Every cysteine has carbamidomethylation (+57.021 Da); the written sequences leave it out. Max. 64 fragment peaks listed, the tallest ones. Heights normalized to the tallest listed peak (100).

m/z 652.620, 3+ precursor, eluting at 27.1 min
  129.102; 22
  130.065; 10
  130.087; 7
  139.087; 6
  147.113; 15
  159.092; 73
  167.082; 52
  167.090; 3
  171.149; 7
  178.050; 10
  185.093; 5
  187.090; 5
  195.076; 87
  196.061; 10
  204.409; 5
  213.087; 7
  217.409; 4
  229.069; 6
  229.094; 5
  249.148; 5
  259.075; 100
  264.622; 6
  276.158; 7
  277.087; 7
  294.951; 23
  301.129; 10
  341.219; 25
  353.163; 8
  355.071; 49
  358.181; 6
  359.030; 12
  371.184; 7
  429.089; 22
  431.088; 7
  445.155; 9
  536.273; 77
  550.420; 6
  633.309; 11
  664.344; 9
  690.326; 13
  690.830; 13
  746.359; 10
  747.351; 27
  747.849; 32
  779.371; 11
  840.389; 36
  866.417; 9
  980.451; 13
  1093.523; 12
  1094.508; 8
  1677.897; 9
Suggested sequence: EM(ox)WNNTAADDKQPYEK (prob. 99%)
Calculated mass: 1954.8367 Da
Species: Homo sapiens
Order not fixed by the main ion series: E1-M2, T6-A7, A8-Q12, P13-Y14
Fragment assignments: y1-H2O (129.10); y1-NH3 (130.09); y1 (147.11); imm(W) (159.09); b2-CH4SO (213.09); NN internal (229.09); b2-H2O (259.08); y2 (276.16); b2 (277.09); WN internal (301.13); b3-H2O (445.16); y4 (536.27); y11^2 (633.31); y12^2 (690.33); y12^2 iso1 (690.83); y13^2 (747.35); y13^2 iso1 (747.85); y14^2 (840.39); y9 (1093.52)

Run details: The sample material stems from Homo sapiens. The technique used to fragment the peptides was HCD.